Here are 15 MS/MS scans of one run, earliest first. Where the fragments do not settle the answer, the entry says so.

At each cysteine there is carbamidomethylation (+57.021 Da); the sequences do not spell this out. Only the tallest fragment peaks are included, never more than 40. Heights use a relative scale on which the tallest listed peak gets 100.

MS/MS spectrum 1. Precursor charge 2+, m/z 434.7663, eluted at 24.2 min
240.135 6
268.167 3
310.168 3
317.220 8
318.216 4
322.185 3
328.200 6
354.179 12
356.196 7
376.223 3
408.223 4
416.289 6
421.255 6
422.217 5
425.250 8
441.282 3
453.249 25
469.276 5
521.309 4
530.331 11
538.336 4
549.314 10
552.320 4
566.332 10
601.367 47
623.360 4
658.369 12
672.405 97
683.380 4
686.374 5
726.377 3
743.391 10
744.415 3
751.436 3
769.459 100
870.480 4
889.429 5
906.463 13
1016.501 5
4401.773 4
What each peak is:
* 240.135 = internal PAA
* 268.167 = b3+
* 317.220 = y3+
* 354.179 = internal PAAN
* 356.196 = internal AANV
* 416.289 = y4+
* 425.250 = a5+
* 453.249 = b5+
* 530.331 = y5+
* 552.320 = b6+
* 566.332 = internal PAANVL
* 601.367 = y6+
* 672.405 = y7+
* 769.459 = y8+
Top candidate: VPAANVLGK [0.99]

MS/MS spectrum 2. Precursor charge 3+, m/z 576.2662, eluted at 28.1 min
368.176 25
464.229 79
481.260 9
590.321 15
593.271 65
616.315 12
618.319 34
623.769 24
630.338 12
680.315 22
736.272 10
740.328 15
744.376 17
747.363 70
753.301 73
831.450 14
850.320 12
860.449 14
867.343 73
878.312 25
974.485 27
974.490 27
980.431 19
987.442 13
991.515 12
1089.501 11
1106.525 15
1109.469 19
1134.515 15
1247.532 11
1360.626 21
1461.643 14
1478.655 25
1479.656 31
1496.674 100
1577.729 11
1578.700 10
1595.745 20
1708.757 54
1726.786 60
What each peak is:
* 368.176 = b3+
* 464.229 = y4+
* 481.260 = b4+
* 590.321 = a5+
* 593.271 = y5+
* 618.319 = b5+
* 623.769 = y10++
* 680.315 = y11++
* 736.272 = y6-NH3+
* 740.328 = y12-NH3++
* 747.363 = b6+
* 753.301 = y6+
* 850.320 = y7-NH3+
* 860.449 = b7+
* 867.343 = y7+
* 974.485 = b8+
* 980.431 = y8+
* 1106.525 = a9+
* 1109.469 = y9+
* 1134.515 = b9+
* 1478.655 = y12-H2O+
* 1479.656 = y12-NH3+
* 1496.674 = y12+
* 1577.729 = y13-H2O+
* 1595.745 = y13+
* 1726.786 = p+
Top candidate: MVHIHELNCEGMTR [0.99]

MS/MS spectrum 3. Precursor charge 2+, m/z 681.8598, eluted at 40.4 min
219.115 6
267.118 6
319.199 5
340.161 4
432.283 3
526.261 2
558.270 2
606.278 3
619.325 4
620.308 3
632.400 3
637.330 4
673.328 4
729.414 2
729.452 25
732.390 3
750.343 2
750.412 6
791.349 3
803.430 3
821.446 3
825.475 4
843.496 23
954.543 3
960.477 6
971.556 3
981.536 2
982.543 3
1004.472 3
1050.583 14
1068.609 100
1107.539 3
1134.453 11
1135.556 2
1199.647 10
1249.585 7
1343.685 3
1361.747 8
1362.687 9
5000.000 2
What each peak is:
* 267.118 = a2+
* 319.199 = y3+
* 340.161 = internal PQN
* 432.283 = y4+
* 632.400 = y6+
* 637.330 = internal PQNPSL
* 729.452 = y7+
* 843.496 = y8+
* 971.556 = y9+
* 1068.609 = y10+
* 1199.647 = y11+
Top candidate: YMPQNPSLIATK [0.99]

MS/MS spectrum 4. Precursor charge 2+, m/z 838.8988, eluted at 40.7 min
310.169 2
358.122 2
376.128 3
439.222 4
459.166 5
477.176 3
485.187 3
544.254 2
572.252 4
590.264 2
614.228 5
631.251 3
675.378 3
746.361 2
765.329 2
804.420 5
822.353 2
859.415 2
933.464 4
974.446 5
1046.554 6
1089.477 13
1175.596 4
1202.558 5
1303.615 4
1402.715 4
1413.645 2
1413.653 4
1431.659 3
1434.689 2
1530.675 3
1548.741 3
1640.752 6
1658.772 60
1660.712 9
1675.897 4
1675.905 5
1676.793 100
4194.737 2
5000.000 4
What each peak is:
* 485.187 = b5-NH3+
* 614.228 = b6-NH3+
* 631.251 = b6+
* 675.378 = y6+
* 746.361 = y13++
* 804.420 = y7+
* 933.464 = y8+
* 1046.554 = y9+
* 1175.596 = y10+
* 1434.689 = y12+
* 1530.675 = b14+
* 1548.741 = y14+
* 1676.793 = p+
Top candidate: QGGMQELEESLGDRK [0.99]

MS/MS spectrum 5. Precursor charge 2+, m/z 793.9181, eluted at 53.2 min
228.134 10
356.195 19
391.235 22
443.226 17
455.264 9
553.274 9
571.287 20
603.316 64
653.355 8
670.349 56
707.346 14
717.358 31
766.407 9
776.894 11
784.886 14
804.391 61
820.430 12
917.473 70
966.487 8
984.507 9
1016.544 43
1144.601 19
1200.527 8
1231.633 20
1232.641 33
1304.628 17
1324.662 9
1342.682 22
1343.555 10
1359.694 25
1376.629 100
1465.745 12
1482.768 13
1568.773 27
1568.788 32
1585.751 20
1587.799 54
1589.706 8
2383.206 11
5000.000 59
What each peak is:
* 228.134 = b2+
* 356.195 = b3+
* 391.235 = y3+
* 443.226 = b4+
* 553.274 = b5-H2O+
* 571.287 = b5+
* 603.316 = y5+
* 670.349 = b6+
* 717.358 = y6+
* 766.407 = b7-NH3+
* 804.391 = y7+
* 917.473 = y8+
* 984.507 = b9+
* 1016.544 = y9+
* 1144.601 = y10+
* 1231.633 = y11+
* 1359.694 = y12+
Top candidate: NLQSQVLSNPDFPK [0.99]

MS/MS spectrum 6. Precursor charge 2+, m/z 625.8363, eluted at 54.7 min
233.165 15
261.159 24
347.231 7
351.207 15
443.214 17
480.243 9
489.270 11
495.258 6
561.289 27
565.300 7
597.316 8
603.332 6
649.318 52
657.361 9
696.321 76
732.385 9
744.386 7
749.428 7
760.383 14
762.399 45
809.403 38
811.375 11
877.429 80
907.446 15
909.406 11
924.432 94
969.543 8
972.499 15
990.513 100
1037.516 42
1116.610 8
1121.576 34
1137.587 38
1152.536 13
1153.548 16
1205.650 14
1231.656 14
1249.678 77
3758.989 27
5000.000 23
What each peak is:
* 233.165 = a2+
* 261.159 = b2+
* 489.270 = b4+
* 649.318 = y6+
* 744.386 = y7-H2O+
* 762.399 = y7+
* 877.429 = y8+
* 972.499 = y9-H2O+
* 990.513 = y9+
* 1137.587 = y10+
Top candidate: IFLDLSEQTGK [0.99]

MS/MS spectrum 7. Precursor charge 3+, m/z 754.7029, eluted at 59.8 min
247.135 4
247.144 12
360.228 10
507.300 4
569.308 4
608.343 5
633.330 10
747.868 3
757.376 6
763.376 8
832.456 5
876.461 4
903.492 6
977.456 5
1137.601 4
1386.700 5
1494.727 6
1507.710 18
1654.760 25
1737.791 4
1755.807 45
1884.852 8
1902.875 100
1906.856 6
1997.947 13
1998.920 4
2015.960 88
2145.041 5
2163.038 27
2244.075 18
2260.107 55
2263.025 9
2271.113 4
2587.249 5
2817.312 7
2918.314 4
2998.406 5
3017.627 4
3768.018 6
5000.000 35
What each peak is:
* 247.144 = b2+
* 360.228 = b3+
* 507.300 = b4+
* 569.308 = y10++
* 608.343 = b5+
* 633.330 = y11++
* 747.868 = y13++
* 832.456 = y7+
* 903.492 = y8+
* 1137.601 = y10+
* 1494.727 = y13+
* 1654.760 = y14+
* 1737.791 = y15-H2O+
* 1755.807 = y15+
* 1884.852 = y16-H2O+
* 1902.875 = y16+
* 1997.947 = y17-H2O+
* 1998.920 = y17-NH3+
* 2015.960 = y17+
* 2163.038 = y18+
Top candidate: VFIFTCNDQPHASNLTLER [0.99]

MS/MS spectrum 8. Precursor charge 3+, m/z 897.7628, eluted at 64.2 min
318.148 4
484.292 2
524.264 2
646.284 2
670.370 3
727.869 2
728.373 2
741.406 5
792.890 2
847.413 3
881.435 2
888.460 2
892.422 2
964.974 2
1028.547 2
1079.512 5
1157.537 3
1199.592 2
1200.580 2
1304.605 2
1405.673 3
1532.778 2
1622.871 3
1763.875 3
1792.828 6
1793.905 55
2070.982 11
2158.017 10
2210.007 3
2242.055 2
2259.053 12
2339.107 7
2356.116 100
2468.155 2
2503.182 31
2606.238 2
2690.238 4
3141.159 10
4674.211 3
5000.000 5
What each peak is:
* 318.148 = b3-H2O+
* 484.292 = y4+
* 524.264 = internal WSHI
* 670.370 = y5+
* 741.406 = y6+
* 1079.512 = y20++
* 1199.592 = y11+
* 1763.875 = y16+
* 2070.982 = y19+
* 2158.017 = y20+
* 2242.055 = y21-NH3+
* 2259.053 = y21+
* 2339.107 = y22-NH3+
* 2356.116 = y22+
* 2503.182 = y23+
Top candidate: STFPTSGSYAGHWLGDNTAAWSHIK [0.90]

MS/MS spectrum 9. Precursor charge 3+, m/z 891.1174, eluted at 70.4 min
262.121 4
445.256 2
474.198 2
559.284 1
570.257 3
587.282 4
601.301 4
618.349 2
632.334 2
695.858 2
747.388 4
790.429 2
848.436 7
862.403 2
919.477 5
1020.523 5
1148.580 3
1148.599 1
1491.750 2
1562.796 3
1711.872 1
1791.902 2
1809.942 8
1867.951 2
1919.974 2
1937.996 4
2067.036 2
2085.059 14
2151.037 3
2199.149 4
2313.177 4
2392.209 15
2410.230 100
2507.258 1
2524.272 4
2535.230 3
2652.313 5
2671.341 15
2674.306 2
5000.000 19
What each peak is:
* 262.121 = b2+
* 474.198 = b4+
* 570.257 = b5-NH3+
* 587.282 = b5+
* 601.301 = internal PDLFQ
* 848.436 = y8+
* 862.403 = b7+
* 919.477 = y9+
* 1020.523 = y10+
* 1148.580 = y11+
* 1791.902 = y17-H2O+
* 1809.942 = y17+
* 1919.974 = b17-NH3+
* 1937.996 = y18+
* 2067.036 = y19-H2O+
* 2085.059 = y19+
* 2313.177 = y21+
* 2392.209 = y22-H2O+
* 2410.230 = y22+
* 2507.258 = b23-H2O+
* 2524.272 = y23+
* 2671.341 = p+
Top candidate: FNPDLFQPHVTLNQTAIETAADTK [0.90]

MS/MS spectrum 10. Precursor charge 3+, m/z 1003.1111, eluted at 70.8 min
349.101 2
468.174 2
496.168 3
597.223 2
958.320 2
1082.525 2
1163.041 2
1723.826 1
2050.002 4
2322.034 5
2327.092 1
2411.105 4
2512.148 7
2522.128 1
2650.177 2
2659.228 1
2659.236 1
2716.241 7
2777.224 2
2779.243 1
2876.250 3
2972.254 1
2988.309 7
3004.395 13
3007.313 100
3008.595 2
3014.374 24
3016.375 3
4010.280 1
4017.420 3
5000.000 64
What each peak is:
* 349.101 = b3+
* 468.174 = a4+
* 496.168 = b4+
* 597.223 = b5+
* 958.320 = b8+
* 1082.525 = y19++
* 2050.002 = y18+
* 2411.105 = y21+
* 2512.148 = y22+
* 2659.228 = y23+
* 2716.241 = y24+
* 2876.250 = y25+
* 3007.313 = p+
Top candidate: MCGFTSCNPLDTNSSFLIENKDDDVK [0.90]

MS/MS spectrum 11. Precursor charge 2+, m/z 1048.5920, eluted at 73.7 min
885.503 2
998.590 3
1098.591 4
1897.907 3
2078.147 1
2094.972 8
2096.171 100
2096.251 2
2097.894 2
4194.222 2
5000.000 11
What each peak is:
* 885.503 = b8+
* 998.590 = b9+
* 1098.591 = y10+
* 2096.171 = p+
Top candidate: KLSSVQELIPALELANSQR [0.30]; or KISSVQELIPALELANSQR [0.30]

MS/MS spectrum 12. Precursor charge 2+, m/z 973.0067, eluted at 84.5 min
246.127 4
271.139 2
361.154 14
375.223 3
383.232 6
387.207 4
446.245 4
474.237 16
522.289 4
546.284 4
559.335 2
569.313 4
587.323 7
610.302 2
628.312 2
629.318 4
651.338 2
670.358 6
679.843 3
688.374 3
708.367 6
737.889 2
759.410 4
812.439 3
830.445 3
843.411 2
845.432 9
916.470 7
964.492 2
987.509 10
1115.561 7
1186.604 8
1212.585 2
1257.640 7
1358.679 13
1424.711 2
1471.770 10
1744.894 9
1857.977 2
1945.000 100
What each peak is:
* 271.139 = internal AAQ
* 361.154 = b3+
* 375.223 = y3+
* 387.207 = internal LCL
* 446.245 = a4+
* 474.237 = b4+
* 522.289 = y4+
* 569.313 = b5-H2O+
* 587.323 = b5+
* 629.318 = y11++
* 670.358 = b6-H2O+
* 679.843 = y12++
* 688.374 = b6+
* 708.367 = y5+
* 759.410 = b7+
* 812.439 = b8-H2O+
* 830.445 = b8+
* 843.411 = b15++
* 845.432 = y6+
* 916.470 = y7+
* 964.492 = p-NH3++
* 987.509 = y8+
* 1115.561 = y9+
* 1186.604 = y10+
* 1257.640 = y11+
* 1358.679 = y12+
* 1471.770 = y13+
* 1744.894 = y15+
* 1857.977 = y16+
* 1945.000 = p+
Top candidate: SLCLITAAQAAHWFDLK [0.99]

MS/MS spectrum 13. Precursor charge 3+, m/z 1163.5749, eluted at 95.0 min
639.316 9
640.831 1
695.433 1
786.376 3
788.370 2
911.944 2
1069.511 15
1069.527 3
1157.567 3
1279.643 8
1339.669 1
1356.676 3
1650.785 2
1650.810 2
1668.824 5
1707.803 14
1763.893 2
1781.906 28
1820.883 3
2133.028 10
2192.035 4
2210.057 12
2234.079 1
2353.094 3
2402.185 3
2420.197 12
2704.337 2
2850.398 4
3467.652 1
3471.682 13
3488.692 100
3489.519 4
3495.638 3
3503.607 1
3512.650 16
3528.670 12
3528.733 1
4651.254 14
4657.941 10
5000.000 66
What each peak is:
* 639.316 = y5+
* 786.376 = y6+
* 1069.511 = y8+
* 1157.567 = p-H2O+++
* 1279.643 = y10+
* 1356.676 = b12+
* 1650.810 = b15-H2O+
* 1668.824 = b15+
* 1707.803 = y14+
* 1763.893 = b16-H2O+
* 1781.906 = b16+
* 1820.883 = y15+
* 2133.028 = y18+
* 2192.035 = b20-H2O+
* 2210.057 = b20+
* 2234.079 = y19+
* 2402.185 = b22-H2O+
* 2420.197 = b22+
* 2850.398 = b25+
* 3488.692 = p+
Top candidate: LALLHFTDTQDTPTNLPDSEPLPWFSVDYR [0.90]

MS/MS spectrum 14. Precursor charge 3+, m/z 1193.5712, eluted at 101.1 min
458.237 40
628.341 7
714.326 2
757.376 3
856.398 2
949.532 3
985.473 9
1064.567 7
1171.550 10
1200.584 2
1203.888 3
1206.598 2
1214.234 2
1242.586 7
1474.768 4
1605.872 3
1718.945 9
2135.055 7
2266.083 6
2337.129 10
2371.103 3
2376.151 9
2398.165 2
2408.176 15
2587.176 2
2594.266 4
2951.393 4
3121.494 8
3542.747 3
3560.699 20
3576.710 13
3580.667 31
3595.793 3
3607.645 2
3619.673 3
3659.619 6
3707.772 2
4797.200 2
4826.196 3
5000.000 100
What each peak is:
* 458.237 = y4+
* 628.341 = y6+
* 714.326 = y13-NH3++
* 757.376 = y7+
* 949.532 = b9+
* 985.473 = y9+
* 1064.567 = b10+
* 1171.550 = y10+
* 1242.586 = y11+
* 1474.768 = b14-H2O+
* 1605.872 = b15+
* 1718.945 = b16+
* 2135.055 = b20+
* 2266.083 = b21+
* 2337.129 = b22+
* 2408.176 = b23+
* 2594.266 = b24+
* 2951.393 = b27+
* 3121.494 = b29+
Top candidate: VPIPVTDNLDPLSMLIDDADMAAWNNEGLPADR [0.90]

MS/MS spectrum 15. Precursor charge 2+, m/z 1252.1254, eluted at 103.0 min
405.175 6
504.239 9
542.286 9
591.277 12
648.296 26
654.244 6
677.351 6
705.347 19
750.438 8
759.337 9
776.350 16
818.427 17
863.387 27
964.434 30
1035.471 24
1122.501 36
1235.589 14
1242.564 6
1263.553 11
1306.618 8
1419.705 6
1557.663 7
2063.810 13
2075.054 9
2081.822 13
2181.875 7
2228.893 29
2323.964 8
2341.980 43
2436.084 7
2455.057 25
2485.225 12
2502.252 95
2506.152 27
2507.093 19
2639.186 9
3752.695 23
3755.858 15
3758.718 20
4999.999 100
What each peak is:
* 542.286 = b5+
* 677.351 = a6+
* 705.347 = b6+
* 750.438 = y6+
* 818.427 = b7+
* 2075.054 = y18+
Top candidate: EDAILYISCFDANAGIFETLLK [0.40]; or EDAILYISCFDANAGLFETLLK [0.20]

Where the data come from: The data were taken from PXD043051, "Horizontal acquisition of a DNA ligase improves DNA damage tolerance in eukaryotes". The sample was prepared from Adineta vaga. Experimental condition: material: whole animal soluble protein extract. Protease: trypsin. The mass spectrometer was timsTOF Pro.